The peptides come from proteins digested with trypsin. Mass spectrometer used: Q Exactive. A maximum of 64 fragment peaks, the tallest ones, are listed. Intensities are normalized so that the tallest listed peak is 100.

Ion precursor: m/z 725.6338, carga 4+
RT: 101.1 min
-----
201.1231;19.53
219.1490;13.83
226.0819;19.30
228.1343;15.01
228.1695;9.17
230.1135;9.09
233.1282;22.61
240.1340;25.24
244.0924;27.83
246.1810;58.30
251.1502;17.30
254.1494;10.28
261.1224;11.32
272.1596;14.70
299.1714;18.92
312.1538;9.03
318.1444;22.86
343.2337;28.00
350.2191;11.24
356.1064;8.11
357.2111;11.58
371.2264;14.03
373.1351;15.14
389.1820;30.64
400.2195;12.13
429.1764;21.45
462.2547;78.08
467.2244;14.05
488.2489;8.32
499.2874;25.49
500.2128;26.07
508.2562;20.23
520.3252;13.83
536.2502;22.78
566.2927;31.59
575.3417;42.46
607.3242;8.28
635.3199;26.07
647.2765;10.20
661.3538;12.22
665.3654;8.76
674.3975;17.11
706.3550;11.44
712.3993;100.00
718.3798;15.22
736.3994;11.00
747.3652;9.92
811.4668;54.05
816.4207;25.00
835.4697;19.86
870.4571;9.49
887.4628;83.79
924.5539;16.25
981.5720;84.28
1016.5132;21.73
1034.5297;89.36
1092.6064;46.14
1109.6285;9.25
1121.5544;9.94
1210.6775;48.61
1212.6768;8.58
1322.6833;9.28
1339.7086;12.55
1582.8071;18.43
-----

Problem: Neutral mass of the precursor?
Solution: 2898.506 Da, which is the difference m/z − 1.00728 multiplied by 4.

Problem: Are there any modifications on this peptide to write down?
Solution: Negative.

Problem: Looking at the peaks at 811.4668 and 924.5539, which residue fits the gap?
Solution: The observed gap, 113.0871, agrees with the residue mass of leucine or isoleucine (L/I), 113.0841.

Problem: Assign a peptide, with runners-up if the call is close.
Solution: VTGIQPYGAFVALNEETQGLVHISEVK
Reliability: very high, 99%

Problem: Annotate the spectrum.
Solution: b2 201.12, internal NE-H2O 226.08, internal LN 228.13, y2-H2O 228.17, internal TQ 230.11, internal PY-CO 233.13, b3-H2O 240.13, internal NE 244.09, y2 246.18, internal HI 251.15, internal TGI-H2O 254.15, internal PY 261.12, internal TGI 272.16, internal GIQ 299.17, internal PYG 318.14, a4 343.23, internal LVH 350.22, y3-H2O 357.21, b4 371.23, internal NEE 373.14, internal QPY 389.18, internal TGIQ 400.22, y4 462.25, internal HISE 467.22, b5 499.29, internal PYGAF 536.25, y5 575.34, internal PYGAFV 635.32, y12-H2O++ 661.35, y6 712.40, y7 811.47, b8 816.42, b9 887.46, y8 924.55, y9 981.57, b10-H2O 1016.51, b10 1034.53, y10-NH3 1092.61, y10 1109.63, y11 1210.68, y12-NH3 1322.68, y12 1339.71, y14 1582.81

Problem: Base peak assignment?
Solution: The ion at m/z 712.3993 is y6, corresponding to the last 6 residues (HISEVK), charge 1+.

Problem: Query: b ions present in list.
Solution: b2, b4, b5, b8, b9 and b10.